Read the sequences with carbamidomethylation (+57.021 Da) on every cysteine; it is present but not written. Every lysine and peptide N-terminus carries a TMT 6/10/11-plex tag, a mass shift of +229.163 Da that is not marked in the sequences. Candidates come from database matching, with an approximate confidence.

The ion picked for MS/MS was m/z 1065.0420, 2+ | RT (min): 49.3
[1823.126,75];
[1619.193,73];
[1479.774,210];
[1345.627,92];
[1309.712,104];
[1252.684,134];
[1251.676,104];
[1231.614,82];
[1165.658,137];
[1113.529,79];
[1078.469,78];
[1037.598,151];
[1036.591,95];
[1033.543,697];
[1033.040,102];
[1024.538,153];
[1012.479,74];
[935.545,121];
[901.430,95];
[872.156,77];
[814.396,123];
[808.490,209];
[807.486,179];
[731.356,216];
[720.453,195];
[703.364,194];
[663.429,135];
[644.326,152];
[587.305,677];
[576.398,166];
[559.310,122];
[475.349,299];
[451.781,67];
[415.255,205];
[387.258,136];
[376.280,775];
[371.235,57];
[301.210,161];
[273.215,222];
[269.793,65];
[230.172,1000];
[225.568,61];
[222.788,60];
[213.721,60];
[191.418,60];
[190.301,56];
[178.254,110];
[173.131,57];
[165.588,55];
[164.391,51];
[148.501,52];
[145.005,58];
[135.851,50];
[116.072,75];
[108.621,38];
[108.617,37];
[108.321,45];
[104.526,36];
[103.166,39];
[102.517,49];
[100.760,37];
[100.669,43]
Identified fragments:
230.172 → tag ion
376.280 → y1
587.305 → b4
475.349 → y2
273.215 → a1
731.356 → b6
415.255 → b2
720.453 → y5
703.364 → a6
807.486 → y6
576.398 → y3
301.210 → b1
644.326 → b5
387.258 → a2
663.429 → y4
1252.684 → y10 iso1
814.396 → b7-CH4SO
559.310 → a4
935.545 → y7
1251.676 → y10
1033.040 → precursor-CH4SO++
901.430 → b8-CH4SO
1036.591 → y8
1345.627 → b12-CH4SO
Peptide: ANGDGSM(ox)SQTQSGSTVK
Reliability: 0.99
Mods: oxidation on M7; Molecular formula: C79[13C]8H147N23[15N]2O34S; Intensity explained: 62%; Bonds covered: 14 of 16; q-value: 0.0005; Protein: Protease 1 (P15636); Species: Achromobacter lyticus; Measured neutral mass: 2128.069 Da

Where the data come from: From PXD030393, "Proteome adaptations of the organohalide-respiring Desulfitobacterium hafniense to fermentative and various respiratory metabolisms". In terms of species, the sample is from Desulfitobacterium hafniense DCB-2. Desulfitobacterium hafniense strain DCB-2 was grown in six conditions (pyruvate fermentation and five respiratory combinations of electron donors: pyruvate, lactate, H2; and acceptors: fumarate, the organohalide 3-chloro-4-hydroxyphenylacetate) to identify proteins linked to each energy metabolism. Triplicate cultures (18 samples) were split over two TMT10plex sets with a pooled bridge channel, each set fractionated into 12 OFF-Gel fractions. The sample: strain: DCB-2; material: cells; extract: OFF-Gel peptide fraction; fraction: 07. Enzymatic digestion was performed using trypsin. Fragmentation: HCD; instrument: Orbitrap Fusion Lumos.